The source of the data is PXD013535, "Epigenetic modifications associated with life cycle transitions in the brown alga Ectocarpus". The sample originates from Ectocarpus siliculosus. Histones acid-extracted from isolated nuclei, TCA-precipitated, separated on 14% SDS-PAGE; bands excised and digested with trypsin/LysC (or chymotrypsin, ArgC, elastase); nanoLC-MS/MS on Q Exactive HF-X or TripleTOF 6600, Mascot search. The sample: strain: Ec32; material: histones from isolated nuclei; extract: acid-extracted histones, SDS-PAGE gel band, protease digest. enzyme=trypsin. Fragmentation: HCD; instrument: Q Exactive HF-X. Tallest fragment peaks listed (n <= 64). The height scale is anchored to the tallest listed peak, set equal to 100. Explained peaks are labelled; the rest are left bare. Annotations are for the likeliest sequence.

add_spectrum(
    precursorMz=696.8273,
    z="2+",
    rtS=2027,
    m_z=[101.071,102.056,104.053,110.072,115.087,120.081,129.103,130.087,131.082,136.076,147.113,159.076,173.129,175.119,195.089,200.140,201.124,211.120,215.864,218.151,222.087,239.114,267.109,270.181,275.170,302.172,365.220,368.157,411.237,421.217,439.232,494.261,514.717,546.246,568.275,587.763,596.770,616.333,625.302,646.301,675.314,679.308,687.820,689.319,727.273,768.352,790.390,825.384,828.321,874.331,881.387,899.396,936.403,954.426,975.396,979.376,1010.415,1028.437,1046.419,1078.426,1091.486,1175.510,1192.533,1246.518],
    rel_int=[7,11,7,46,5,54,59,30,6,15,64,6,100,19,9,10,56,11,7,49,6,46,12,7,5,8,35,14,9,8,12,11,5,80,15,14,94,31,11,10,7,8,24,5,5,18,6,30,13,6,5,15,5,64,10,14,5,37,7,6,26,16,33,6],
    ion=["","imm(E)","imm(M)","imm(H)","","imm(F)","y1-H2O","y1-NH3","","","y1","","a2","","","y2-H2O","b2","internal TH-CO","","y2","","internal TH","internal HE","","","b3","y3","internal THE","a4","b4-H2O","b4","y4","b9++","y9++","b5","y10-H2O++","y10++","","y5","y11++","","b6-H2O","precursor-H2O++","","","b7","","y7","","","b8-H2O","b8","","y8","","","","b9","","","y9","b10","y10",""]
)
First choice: TVTHEEAMEFAK
Estimated probability: 99%
Calculated mass: 1391.6391 Da
Cleavages seen: 10 of 11
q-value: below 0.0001